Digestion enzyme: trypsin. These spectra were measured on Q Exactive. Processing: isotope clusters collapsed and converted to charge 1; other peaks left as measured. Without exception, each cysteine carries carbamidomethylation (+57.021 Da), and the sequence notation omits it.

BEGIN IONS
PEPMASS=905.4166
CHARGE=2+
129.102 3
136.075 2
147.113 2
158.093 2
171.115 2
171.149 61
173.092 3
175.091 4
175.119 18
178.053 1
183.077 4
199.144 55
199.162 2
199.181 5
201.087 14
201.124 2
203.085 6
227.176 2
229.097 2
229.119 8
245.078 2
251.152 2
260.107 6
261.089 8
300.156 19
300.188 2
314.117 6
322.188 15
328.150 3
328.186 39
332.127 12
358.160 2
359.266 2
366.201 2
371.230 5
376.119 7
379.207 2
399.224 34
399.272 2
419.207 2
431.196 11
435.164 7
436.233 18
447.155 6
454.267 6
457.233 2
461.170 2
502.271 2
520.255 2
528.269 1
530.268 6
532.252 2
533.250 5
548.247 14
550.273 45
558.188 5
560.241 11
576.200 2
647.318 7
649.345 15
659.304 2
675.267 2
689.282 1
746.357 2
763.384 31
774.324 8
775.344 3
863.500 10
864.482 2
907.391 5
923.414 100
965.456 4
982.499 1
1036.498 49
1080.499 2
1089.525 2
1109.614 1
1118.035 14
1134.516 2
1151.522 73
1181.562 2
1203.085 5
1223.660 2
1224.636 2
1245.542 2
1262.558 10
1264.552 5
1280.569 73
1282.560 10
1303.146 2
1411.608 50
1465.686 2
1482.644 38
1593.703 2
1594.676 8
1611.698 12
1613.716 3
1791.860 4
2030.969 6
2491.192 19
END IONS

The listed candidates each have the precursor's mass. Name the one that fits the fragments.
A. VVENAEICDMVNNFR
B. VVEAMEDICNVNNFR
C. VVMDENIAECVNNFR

The answer is VVEAMEDICNVNNFR, option B. How many b and y ions match? 9 for A, 18 for B and 7 for C.

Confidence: 99%
Peaks accounted for: {"y1": 175.119, "y2": 322.188, "y3": 436.233, "y4": 550.273, "y5": 649.345, "y6": 763.384, "y7": 923.414, "y8": 1036.498, "y9": 1151.522, "y10": 1280.569, "y11": 1411.608, "y12": 1482.644, "y13": 1611.698, "b2": 199.144, "b3": 328.186, "b4": 399.224, "b5": 530.268, "b6": 659.304, "y1-NH3": 158.093, "y3-NH3": 419.207, "y4-NH3": 533.250, "y6-NH3": 746.357, "y10-H2O": 1262.558, "y13-NH3": 1594.676, "a2": 171.149, "a3": 300.188, "a4": 371.230, "a5": 502.271, "int(EA-CO)": 173.092, "int(AM-CO)": 175.091, "int(EA-H2O)": 183.077, "int(EA)": 201.087, "int(VE-CO)": 201.124, "int(AM)": 203.085, "int(VE)": 229.119, "int(ED)": 245.078, "int(ME)": 261.089, "int(VEA)": 300.156, "int(EAM-H2O)": 314.117, "int(EAM)": 332.127, "int(EDI)": 358.160, "int(MED)": 376.119, "int(VEAM)": 431.196, "int(AMED)": 447.155, "int(EAME)": 461.170}